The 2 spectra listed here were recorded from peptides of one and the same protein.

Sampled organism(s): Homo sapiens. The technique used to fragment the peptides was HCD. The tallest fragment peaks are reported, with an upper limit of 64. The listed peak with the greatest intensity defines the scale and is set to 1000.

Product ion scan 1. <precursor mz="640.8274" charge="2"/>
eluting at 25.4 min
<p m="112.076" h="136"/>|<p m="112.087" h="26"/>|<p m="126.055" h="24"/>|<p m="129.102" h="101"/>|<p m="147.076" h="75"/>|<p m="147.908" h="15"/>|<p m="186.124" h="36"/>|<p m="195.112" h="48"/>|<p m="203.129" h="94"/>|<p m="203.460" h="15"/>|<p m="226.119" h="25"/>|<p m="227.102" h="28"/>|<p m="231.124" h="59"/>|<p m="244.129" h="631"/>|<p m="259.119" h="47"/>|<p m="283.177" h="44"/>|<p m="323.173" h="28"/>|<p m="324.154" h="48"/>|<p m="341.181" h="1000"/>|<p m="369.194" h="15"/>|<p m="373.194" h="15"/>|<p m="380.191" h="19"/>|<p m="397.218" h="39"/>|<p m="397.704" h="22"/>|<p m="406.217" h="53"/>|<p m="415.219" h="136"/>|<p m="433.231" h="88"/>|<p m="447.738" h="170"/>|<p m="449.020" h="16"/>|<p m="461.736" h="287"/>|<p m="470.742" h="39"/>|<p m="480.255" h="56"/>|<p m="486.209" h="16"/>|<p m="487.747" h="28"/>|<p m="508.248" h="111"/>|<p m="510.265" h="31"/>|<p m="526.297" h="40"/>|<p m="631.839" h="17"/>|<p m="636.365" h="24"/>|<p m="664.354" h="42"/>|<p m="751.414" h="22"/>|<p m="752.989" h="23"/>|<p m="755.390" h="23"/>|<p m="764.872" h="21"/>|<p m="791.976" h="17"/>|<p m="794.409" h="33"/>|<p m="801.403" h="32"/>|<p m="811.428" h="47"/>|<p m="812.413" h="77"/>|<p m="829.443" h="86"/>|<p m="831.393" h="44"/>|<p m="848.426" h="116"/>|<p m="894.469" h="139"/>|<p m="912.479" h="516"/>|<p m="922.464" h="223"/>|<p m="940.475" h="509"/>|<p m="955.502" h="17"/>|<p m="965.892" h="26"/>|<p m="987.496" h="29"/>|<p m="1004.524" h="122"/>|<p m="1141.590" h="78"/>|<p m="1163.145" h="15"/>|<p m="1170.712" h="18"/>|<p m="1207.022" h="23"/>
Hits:
#1 [Acetyl]-PHRPPQGQPPQ (0.99)
Ions assigned: 147.076 y1 | 244.129 y2 | 341.181 y3 | 848.426 y8 | 1004.524 y9 | 1141.590 y10 | 433.231 b3 | 755.390 b6 | 812.413 b7 | 940.475 b8 | 470.742 b8++ | 226.119 y2-H2O | 227.102 y2-NH3 | 323.173 y3-H2O | 324.154 y3-NH3 | 831.393 y8-NH3 | 987.496 y9-NH3 | 259.119 b2-H2O | 415.219 b3-H2O | 369.194 b6-H2O++ | 794.409 b7-H2O | 397.704 b7-H2O++ | 922.464 b8-H2O | 461.736 b8-H2O++ | 510.265 b9-H2O++ | 112.076 a1 | 912.479 a8 | 195.112 internal-PP | 380.191 internal-PPQG | 508.248 internal-PPQGQ | 112.087 immonium R-NH3

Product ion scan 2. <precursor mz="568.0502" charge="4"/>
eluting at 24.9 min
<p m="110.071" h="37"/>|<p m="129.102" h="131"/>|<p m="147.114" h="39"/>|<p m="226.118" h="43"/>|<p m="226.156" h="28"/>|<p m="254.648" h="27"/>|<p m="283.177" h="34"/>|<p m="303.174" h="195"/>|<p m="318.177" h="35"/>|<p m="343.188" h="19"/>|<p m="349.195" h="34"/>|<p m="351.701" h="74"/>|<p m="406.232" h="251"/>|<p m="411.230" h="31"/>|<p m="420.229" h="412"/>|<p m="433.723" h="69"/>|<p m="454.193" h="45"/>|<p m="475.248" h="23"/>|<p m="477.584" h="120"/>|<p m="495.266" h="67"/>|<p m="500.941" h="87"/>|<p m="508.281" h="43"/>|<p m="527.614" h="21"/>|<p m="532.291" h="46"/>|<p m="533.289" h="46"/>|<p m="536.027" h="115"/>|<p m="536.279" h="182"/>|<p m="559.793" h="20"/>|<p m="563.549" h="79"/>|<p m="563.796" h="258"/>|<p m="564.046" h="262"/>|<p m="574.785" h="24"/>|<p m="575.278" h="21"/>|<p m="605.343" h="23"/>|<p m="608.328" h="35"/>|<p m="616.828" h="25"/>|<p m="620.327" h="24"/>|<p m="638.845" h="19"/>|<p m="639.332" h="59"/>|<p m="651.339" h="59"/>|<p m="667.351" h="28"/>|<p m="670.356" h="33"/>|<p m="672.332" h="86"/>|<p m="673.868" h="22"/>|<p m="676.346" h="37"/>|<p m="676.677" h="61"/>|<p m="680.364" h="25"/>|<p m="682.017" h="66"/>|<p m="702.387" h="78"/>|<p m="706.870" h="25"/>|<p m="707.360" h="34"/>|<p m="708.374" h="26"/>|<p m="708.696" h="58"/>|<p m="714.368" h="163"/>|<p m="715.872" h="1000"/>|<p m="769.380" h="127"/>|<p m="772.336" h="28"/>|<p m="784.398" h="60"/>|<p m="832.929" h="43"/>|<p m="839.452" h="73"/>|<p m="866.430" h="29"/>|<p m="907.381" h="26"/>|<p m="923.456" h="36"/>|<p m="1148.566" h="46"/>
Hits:
#1 KPQGPPPHPGKPQGPPPQEGNK (0.99)
Ions assigned: 147.114 y1 | 318.177 y3 | 575.278 y5 | 672.332 y6 | 769.380 y7 | 866.430 y8 | 433.723 y8++ | 923.456 y9 | 1148.566 y11 | 574.785 y11++ | 638.845 y12++ | 667.351 y13++ | 715.872 y14++ | 477.584 y14+++ | 784.398 y15++ | 832.929 y16++ | 620.327 y18+++ | 639.332 y19+++ | 682.017 y20+++ | 714.368 y21+++ | 536.027 y21++++ | 226.156 b2 | 411.230 b4 | 508.281 b5 | 254.648 b5++ | 605.343 b6 | 303.174 b6++ | 702.387 b7 | 351.701 b7++ | 839.452 b8 | 420.229 b8++ | 673.868 b13++ | 500.941 b15+++ | 533.289 b16+++ | 608.328 b18+++ | 651.339 b19+++ | 670.356 b20+++ | 708.374 b21+++ | 129.102 y1-H2O | 706.870 y14-H2O++ | 707.360 y14-NH3++ | 343.188 b7-NH3++ | 563.549 precursor-H2O++++ | 563.796 precursor-NH3++++ | 226.118 internal-PQ | 283.177 internal-PGK | 110.071 immonium H | 536.279 y21++++ iso1 | 564.046 precursor-NH3++++ iso1

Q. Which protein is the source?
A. Basic salivary proline-rich protein 3 (PRB3, Q04118).

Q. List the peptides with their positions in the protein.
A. KPQGPPPHPGKPQGPPPQEGNK (277-298), PHRPPQGQPPQ (341-351).

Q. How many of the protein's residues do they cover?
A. 9% (33 of 351 residues).